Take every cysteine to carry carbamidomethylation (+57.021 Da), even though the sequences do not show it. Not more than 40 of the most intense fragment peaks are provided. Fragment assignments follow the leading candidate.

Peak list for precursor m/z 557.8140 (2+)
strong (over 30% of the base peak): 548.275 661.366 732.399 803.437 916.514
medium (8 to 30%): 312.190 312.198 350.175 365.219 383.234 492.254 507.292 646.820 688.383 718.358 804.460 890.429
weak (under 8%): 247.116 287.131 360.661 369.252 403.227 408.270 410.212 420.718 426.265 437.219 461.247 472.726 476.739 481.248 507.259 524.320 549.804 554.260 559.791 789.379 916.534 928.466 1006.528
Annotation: {"461.247": "y4", "548.275": "y5 +S", "661.366": "y6 +L", "732.399": "y7 +A", "803.437": "y8 +A", "916.514": "y9 +L", "507.292": "y10(2+) +P", "312.190": "b3 +TPL", "383.234": "b4 +A", "365.219": "b4-H2O", "369.252": "internal-LAAL"}
Likeliest peptide: TPLAALSAQSR 99%
Modifications: none
Chemical formula: C47H83N15O16
Monoisotopic mass: 1113.6142 Da
Mass error: -0.7 ppm
Explained intensity: 65%
Bonds covered: 7 of 10
Species: Caulobacter vibrioides
Residues whose order the peaks leave open: A8-R11

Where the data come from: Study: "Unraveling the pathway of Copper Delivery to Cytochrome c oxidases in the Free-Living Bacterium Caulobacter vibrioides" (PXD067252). Source species: Caulobacter vibrioides NA1000. Conditions of this sample: strain: NA1000; material: whole cells. The digest was prepared with trypsin. Instrument = timsTOF Pro.